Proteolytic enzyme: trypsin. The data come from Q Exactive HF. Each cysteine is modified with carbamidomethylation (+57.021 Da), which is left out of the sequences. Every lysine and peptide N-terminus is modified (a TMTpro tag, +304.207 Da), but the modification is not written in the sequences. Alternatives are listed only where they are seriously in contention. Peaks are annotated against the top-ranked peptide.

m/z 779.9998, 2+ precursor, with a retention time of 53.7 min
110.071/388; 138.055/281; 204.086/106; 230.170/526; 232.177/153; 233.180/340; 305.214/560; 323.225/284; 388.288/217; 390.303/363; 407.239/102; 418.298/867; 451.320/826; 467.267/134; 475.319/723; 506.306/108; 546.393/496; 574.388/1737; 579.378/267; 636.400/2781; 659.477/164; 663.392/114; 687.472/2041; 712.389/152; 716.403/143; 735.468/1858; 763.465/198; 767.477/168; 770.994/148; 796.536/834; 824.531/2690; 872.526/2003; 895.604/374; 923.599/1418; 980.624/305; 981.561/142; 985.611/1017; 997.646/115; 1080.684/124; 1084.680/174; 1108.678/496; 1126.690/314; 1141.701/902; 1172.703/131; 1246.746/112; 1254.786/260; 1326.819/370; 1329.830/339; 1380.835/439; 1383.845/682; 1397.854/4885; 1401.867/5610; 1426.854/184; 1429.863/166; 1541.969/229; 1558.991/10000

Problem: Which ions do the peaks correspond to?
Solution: 451.320 y1, 579.378 y2, 636.400 y3, 735.468 y4, 872.526 y5, 985.611 y6, 1084.680 y7, 1141.701 y8, 418.298 b1, 475.319 b2, 574.388 b3, 687.472 b4, 824.531 b5, 923.599 b6, 980.624 b7, 1108.678 b8, 390.303 a1, 546.393 a3, 659.477 a4, 796.536 a5, 895.604 a6, 1080.684 a8, 770.994 prec-18^2, 1558.991 prec, 407.239 GVLH internal, 110.071 H immonium, 305.214 tag ion

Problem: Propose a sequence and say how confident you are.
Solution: LGVLHVGQK (0.99)

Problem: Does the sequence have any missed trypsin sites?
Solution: No missed cleavages.

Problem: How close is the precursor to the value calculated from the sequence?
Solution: The theoretical m/z is 779.9999, which gives an error of -0.1 ppm.

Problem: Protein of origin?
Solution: Phosphatidylinositol-3-phosphatase SAC1 (Sacm1l, Q9ES21), residues 415 to 423.